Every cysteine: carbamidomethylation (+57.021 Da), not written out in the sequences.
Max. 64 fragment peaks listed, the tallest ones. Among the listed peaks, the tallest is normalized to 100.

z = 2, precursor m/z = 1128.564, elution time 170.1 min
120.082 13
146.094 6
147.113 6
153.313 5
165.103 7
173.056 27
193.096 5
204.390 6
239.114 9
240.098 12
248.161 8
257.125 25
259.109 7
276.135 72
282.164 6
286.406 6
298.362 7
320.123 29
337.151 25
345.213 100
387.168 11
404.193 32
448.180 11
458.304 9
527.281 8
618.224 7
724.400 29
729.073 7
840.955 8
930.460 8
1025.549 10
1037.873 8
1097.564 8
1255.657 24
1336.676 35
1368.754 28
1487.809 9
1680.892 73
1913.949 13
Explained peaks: [(120.082, "F immonium"), (147.113, "y1"), (173.056, "b1"), (248.161, "y2"), (257.125, "int QQ"), (276.135, "int FQ"), (320.123, "b2"), (345.213, "y3"), (404.193, "int FQQ"), (448.180, "b3"), (458.304, "y4"), (527.281, "int PSQIT"), (724.400, "y6"), (840.955, "y15^2"), (1025.549, "y9"), (1255.657, "y11"), (1368.754, "y12"), (1680.892, "y15")]
Putative peptide: (+43.01)-EFQQPSQITESTIHEIPTK
Posterior probability: 0.99
Mods: carbamylation on the N-terminus | Molecular formula: C98H154N26O35 | Monoisotopic mass: 2255.1070 Da | Intensity explained: 71% | Source protein: Centrosomal protein of 170 kDa (CEP170, Q5SW79) | Residues: 247-265 | Measured neutral mass: 2255.113 Da | Stretches of unproven order: P5-Q7, T9-E10, S11-I13, H14-E15

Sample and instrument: Organism: Homo sapiens. Experimental condition: strain: HEK293T; material: cells; method: Q Exactive, data-dependent MS/MS. Digested with trypsin. Fragmentation method: HCD.